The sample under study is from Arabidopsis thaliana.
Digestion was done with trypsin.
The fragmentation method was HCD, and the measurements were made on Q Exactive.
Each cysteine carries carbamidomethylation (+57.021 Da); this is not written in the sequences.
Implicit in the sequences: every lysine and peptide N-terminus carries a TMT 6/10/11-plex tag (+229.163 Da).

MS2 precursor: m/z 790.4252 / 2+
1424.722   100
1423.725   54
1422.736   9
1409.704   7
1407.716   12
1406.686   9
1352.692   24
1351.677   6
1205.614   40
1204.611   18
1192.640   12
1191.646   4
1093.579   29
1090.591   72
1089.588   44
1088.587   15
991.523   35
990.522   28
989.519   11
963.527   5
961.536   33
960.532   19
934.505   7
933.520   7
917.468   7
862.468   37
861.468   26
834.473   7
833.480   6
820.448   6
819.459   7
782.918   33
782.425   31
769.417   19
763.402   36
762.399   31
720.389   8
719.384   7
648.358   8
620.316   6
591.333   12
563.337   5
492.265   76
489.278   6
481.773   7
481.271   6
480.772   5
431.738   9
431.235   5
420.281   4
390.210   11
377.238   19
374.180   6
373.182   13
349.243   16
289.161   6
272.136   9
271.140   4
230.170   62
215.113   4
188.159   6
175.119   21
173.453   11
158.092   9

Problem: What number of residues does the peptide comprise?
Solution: A total of 13 residues.

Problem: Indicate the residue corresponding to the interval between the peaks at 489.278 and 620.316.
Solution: Observed difference: 131.038. Matching residue: methionine (M). Residue mass: 131.040.

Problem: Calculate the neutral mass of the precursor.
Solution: 1578.836 Da, where the mass equals 2 times (m/z − 1.00728).

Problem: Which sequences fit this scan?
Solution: FDVGNVVMVTGGR
Confidence in the match: 99%

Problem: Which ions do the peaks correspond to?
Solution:
- 492.265: b2
- 230.170: tag ion
- 762.399: b5
- 861.468: b6
- 175.119: y1
- 960.532: b7
- 377.238: b1
- 349.243: a1
- 1088.587: y11
- 373.182: y4-NH3
- 591.333: b3
- 989.519: y10
- 390.210: y4
- 158.092: y1-NH3
- 272.136: y3-NH3
- 648.358: b4
- 719.384: y7
- 289.161: y3
- 489.278: y5
- 620.316: y6
- 431.235: VMVT internal
- 563.337: a3
- 215.113: y2-NH3
- 271.140: VGN internal

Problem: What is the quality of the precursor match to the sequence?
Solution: theoretical_mz=790.4268; error=-2.1 ppm.

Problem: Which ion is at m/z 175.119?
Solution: That peak, m/z 175.119, is y1: the last residue (R), charge 1+.

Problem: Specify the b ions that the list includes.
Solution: b1, b2, b3, b4, b5, b6 and b7.

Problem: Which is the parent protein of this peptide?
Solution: Small ribosomal subunit protein eS4z (RPS4A, Q93VH9), residues 175 to 187 (other genes whose proteins hold it: 8).